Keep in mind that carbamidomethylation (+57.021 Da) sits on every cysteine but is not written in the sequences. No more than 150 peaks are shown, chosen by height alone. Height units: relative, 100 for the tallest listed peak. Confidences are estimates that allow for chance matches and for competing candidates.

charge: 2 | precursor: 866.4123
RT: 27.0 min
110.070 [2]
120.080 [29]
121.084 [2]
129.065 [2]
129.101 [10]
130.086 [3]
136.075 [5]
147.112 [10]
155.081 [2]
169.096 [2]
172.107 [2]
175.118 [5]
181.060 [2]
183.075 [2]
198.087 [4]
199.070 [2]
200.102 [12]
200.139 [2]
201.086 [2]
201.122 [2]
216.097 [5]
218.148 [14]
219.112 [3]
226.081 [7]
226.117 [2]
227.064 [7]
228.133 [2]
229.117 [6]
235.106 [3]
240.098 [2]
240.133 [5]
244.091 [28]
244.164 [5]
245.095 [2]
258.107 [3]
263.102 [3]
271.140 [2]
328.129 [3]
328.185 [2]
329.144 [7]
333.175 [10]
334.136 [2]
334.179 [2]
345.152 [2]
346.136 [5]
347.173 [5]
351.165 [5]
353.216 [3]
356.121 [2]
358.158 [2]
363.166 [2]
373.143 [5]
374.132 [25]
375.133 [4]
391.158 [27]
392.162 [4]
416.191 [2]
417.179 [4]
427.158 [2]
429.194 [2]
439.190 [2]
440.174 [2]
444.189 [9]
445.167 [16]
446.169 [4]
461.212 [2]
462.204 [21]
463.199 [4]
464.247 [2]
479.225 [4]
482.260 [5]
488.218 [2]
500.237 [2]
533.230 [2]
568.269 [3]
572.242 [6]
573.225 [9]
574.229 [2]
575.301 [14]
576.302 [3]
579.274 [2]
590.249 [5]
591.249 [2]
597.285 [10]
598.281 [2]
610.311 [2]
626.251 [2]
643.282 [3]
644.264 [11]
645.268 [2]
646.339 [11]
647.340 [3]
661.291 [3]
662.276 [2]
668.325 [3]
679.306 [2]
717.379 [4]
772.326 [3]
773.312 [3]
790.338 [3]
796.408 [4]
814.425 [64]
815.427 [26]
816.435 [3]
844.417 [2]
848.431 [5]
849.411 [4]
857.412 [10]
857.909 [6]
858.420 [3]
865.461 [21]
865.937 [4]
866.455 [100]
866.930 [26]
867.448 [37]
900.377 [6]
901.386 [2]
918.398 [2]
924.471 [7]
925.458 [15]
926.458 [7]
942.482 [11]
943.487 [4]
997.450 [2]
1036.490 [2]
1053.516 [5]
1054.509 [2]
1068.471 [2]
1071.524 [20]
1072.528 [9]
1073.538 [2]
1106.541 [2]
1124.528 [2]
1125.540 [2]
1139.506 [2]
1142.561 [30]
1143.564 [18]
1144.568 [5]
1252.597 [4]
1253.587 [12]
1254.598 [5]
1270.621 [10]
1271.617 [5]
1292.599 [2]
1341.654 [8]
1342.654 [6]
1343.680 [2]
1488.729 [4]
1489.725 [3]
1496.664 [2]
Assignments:
mz,ion
147.112,y1
218.148,y2
333.175,y3
575.301,y5
646.339,y6
717.379,y7
814.425,y8
942.482,y9
1071.524,y10
1142.561,y11
1341.654,y13
1488.729,y14
244.091,b2
391.158,b3
590.249,b5
661.291,b6
790.338,b7
918.398,b8
129.101,y1-18
130.086,y1-17
200.139,y2-18
201.122,y2-17
796.408,y8-18
924.471,y9-18
925.458,y9-17
1053.516,y10-18
1125.540,y11-17
226.081,b2-18
227.064,b2-17
373.143,b3-18
374.132,b3-17
444.189,b4-18
445.167,b4-17
572.242,b5-18
573.225,b5-17
643.282,b6-18
644.264,b6-17
772.326,b7-18
773.312,b7-17
900.377,b8-18
1068.471,b10-18
1139.506,b11-18
1252.597,b12-18
1253.587,b12-17
1496.664,b14-18
216.097,a2
363.166,a3
857.412,parent-18^2+
169.096,PA internal
172.107,AQ-28 internal
183.075,AE-18 internal
200.102,AQ internal
201.086,AE internal
219.112,FA internal
226.117,QP internal
235.106,DF-28 internal
240.098,EQ-18 internal
240.133,PAA internal
258.107,EQ internal
263.102,DF internal
271.140,AQA internal
329.144,QAE internal
334.136,DFA internal
347.173,FAQ internal
353.216,PAAL internal
358.158,LED internal
429.194,ALED internal
482.260,PAALE internal
597.285,PAALED internal
120.080,imm(F)
121.084,imm(F) isotope
245.095,b2 isotope
334.179,y3 isotope
375.133,b3-17 isotope
392.162,b3 isotope
446.169,b4-17 isotope
574.229,b5-17 isotope
576.302,y5 isotope
591.249,b5 isotope
645.268,b6-17 isotope
647.340,y6 isotope
815.427,y8 isotope
816.435,y8 2nd isotope
857.909,parent-18^2+ isotope
901.386,b8-18 isotope
926.458,y9-17 isotope
943.487,y9 isotope
1072.528,y10 isotope
1073.538,y10 2nd isotope
1143.564,y11 isotope
1144.568,y11 2nd isotope
1254.598,b12-17 isotope
1342.654,y13 isotope
1489.725,y14 isotope
ID: QDFAQAEQPAALEDAK
P(correct): 0.99
Other candidates: n/a
Calculated monoisotopic mass: 1730.8111 Da
Precursor error: -0.6 ppm
Explained intensity: 67%
Cleavages seen: 12 of 15
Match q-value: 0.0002

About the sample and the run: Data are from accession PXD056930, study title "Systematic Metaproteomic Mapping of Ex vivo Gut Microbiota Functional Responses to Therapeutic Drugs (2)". Conditions of this sample: organism: human gut metagenome; material: feces (ex vivo cultured gut microbiota). The peptides come from proteins digested with trypsin. MS/MS on Orbitrap Exploris 480, fragmentation by HCD.